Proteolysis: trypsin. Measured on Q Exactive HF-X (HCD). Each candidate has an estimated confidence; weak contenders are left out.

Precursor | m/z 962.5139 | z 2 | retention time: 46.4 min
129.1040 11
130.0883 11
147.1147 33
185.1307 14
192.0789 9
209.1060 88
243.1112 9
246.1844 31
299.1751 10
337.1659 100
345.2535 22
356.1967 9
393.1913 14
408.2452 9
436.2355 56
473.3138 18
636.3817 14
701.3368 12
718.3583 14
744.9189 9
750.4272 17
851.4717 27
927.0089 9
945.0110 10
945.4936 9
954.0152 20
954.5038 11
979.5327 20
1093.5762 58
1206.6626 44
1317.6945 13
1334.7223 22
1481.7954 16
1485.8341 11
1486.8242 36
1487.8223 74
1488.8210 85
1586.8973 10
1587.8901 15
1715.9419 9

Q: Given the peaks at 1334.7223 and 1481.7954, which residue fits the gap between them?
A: Difference 147.0731, in line with phenylalanine (F) (residue mass 147.0684).

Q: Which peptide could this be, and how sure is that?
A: IANGSFQLNQTNYQVVK - confident, 99%

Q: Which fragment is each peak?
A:
y1-H2O: 129.1040
y1-NH3: 130.0883
y1: 147.1147
b2: 185.1307
internal NQ: 243.1112
y2: 246.1844
b3: 299.1751
y3: 345.2535
b4: 356.1967
y4: 473.3138
y5: 636.3817
b7-NH3: 701.3368
b7: 718.3583
y6: 750.4272
y7: 851.4717
b9: 945.4936
y8: 979.5327
y9: 1093.5762
y10: 1206.6626
y11-NH3: 1317.6945
y11: 1334.7223
y12: 1481.7954

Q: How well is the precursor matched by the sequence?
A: The theoretical value, m/z 962.4998, yields a relative error of +14.7 ppm.

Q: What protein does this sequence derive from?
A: Maltose epimerase (KII88_02860, A0AB35FY18, Leuconostoc gelidum), residues 76 to 92 (shared; other genes: 2).